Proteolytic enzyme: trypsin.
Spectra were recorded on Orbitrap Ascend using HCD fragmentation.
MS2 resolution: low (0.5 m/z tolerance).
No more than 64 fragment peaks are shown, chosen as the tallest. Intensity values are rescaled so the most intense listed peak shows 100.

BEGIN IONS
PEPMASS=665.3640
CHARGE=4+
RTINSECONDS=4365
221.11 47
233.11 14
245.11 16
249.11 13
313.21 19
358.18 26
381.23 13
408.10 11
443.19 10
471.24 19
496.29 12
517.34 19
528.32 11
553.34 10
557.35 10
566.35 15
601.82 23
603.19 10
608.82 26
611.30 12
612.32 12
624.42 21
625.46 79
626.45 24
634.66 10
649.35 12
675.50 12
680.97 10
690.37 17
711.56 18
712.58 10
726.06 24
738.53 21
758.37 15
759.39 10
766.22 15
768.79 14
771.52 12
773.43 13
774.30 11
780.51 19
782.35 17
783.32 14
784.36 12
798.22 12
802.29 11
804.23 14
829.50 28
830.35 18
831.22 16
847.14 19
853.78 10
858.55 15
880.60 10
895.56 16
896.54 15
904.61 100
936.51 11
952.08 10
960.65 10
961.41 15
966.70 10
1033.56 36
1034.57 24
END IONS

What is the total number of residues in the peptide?
Residue count: 23.

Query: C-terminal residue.
K, that is, lysine.

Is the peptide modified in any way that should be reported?
Yes - a heavy SILAC label on K23.

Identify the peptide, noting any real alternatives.
TFEQLHSTIGHQALEDILPFLLK(+8) (confidence 99%)

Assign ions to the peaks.
221.11 a2
249.11 b2
381.23 y3
528.32 y4
625.46 y5
690.37 b12++
726.06 b13++
738.53 y6
773.43 y13++ or b14-H2O++
782.35 b14++
847.14 b15++
904.61 b16++
952.08 y17++ or b17-H2O++
966.70 y8

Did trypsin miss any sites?
No, none.

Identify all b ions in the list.
b2, b12, b13, b14, b15 and b16.

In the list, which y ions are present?
y3, y4, y5, y6 and y8.